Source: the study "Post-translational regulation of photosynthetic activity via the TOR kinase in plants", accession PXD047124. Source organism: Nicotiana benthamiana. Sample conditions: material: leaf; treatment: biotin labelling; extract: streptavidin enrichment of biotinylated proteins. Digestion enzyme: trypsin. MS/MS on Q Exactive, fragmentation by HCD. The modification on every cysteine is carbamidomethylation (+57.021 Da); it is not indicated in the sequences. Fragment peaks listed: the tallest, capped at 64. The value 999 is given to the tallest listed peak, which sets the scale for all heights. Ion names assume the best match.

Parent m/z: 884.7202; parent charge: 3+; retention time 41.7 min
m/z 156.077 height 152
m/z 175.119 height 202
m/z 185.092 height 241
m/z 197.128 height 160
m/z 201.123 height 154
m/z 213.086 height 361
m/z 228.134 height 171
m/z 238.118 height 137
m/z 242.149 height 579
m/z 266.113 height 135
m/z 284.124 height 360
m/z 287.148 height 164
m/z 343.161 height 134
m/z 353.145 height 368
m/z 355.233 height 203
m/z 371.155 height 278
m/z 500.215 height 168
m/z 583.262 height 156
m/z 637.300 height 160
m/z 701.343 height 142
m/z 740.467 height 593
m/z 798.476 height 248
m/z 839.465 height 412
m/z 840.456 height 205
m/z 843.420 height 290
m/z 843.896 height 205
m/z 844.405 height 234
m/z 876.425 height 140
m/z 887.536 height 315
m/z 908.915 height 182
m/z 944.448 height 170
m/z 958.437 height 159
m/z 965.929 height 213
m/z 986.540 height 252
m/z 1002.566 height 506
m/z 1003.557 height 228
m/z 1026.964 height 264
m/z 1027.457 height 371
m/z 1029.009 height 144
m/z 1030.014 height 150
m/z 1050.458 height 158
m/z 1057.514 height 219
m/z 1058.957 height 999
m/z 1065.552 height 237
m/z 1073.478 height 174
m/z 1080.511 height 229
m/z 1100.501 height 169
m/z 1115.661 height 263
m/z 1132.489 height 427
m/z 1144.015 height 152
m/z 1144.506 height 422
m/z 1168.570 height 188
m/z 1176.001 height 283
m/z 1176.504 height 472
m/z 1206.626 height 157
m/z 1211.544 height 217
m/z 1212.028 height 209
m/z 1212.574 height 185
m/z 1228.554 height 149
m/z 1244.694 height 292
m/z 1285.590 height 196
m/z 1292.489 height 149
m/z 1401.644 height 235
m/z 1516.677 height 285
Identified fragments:
y1 +R 175.119
y4 +NM[Oxidation]F 583.262
y6 +FI 843.420
y7 +D 958.437
y8 +D 1073.478
y9 +A 1144.506
y11 +EK 1401.644
y12 +D 1516.677
y14++ +AV 843.896
y16++ +DE 965.929
y18++ +GE 1058.957
y19++ +F 1132.489
y20++ +S 1176.001
y21++ +A 1211.544
y9-CH4SO 1080.511
y18-CH4SO++ 1026.964
y18-NH3++ 1050.458
y20-CH4SO++ 1144.015
b2-H2O 213.086
b3-H2O 284.124
b4-H2O 371.155
y14++ iso1 844.405
y18-CH4SO++ iso1 1027.457
y20++ iso1 1176.504
Peptide call: ETASFGEDEAVDEKADDFINM[Oxidation]FR, near certain
PTMs: oxidation on M21 | Mass error: +2.0 ppm | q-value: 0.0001 | Protein match: Uncharacterized protein LOC104247231 (LOC104247231, A0A1U7YED9) | Order not fixed by the main ion series: E1-T2, G6-E7, D8-E9, A10-V11, E13-K14, F18-I19, N20-F22